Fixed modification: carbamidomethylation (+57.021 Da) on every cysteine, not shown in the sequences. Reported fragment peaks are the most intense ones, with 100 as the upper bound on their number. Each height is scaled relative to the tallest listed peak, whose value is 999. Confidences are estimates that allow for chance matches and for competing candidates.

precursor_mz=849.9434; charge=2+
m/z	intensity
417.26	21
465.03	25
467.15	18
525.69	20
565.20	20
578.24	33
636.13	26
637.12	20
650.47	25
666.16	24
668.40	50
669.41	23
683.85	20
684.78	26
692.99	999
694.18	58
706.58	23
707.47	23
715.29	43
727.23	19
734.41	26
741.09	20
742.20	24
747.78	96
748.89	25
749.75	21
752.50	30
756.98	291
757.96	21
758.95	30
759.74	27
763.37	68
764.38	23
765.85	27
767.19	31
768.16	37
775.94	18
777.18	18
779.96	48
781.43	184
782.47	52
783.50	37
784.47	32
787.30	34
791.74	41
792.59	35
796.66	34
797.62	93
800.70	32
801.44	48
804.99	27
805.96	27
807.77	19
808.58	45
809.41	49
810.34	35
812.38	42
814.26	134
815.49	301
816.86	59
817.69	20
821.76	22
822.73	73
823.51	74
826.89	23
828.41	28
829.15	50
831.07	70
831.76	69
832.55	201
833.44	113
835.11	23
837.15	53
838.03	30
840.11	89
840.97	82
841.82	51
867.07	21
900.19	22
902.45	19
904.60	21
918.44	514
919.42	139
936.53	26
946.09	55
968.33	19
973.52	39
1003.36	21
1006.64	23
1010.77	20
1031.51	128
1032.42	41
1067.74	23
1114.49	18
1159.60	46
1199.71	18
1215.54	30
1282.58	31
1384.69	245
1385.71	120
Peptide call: SVQPQQLPQFEEIR
Conf.: 99%
Could also be: none
Precursor error: -0.8 ppm
Explained intensity: 49%
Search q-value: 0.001
Labelled peaks:
* 417.26 = y3
* 668.40 = b6
* 669.41 = b6 isotope
* 692.99 = y11^2+
* 747.78 = y12-H2O^2+
* 756.98 = y12^2+
* 763.37 = b7-H2O
* 781.43 = b7
* 782.47 = b7 isotope
* 797.62 = y13-H2O^2+
* 918.44 = y7
* 919.42 = y7 isotope
* 1006.64 = b9
* 1031.51 = y8
* 1032.42 = y8 isotope
* 1159.60 = y9
* 1282.58 = b11
* 1384.69 = y11
* 1385.71 = y11 isotope

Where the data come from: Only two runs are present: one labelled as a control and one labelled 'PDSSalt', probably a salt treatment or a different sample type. The protein sample was treated with trypsin for digestion. Ions fragmented via CID. Fragments were measured at unit resolution, so match them within 0.5 m/z.